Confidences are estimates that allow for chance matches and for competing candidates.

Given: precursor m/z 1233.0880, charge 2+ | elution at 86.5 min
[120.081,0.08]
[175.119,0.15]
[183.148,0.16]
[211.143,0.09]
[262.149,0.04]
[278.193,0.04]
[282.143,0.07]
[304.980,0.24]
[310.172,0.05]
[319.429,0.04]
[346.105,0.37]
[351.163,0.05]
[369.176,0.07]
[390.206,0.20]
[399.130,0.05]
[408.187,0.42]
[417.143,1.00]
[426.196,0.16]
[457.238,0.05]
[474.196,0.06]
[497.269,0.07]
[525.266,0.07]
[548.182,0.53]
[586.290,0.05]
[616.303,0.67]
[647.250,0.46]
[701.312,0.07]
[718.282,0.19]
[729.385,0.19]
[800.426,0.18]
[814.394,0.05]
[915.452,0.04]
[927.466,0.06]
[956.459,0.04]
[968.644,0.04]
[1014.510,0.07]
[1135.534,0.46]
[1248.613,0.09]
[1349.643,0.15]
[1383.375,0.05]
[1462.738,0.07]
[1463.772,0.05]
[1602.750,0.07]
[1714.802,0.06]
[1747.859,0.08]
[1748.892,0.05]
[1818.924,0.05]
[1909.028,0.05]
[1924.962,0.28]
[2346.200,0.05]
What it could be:
1. [Acetyl]-MDGAMVAGDLLTLGYDALPEGASR [99%]
Modifications: acetylation on the N-terminus | Theoretical neutral mass: 2464.1614 Da | Mass error: +0.0 ppm | Share of listed intensity explained: 68% | Bond coverage: 16 of 23 | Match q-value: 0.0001
Peaks accounted for: 417.143 [b4], 616.303 [y6], 548.182 [b5], 647.250 [b6], 1135.534 [y11], 346.105 [b3], 390.206 [y4], 718.282 [b7], 729.385 [y7], 800.426 [y8], 183.148 [internal LP-CO], 175.119 [y1], 1349.643 [y13], 211.143 [internal LP], 1248.613 [y12], 1747.859 [y17], 1462.738 [y14], 1818.924 [y18], 399.130 [b4-H2O], 915.452 [y9], 262.149 [y2]
Looks chimeric with: QGLSGVPILSEEELSLLDEFYK [z=2] - 310.172 [y2], 701.312 [y5], 814.394 [y6], 1014.510 [y8], 1924.962 [y16]

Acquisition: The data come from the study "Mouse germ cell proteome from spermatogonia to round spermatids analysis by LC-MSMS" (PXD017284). Sample organism: Mus musculus. The digestion used trypsin. Run on Q Exactive HF, fragmented with HCD.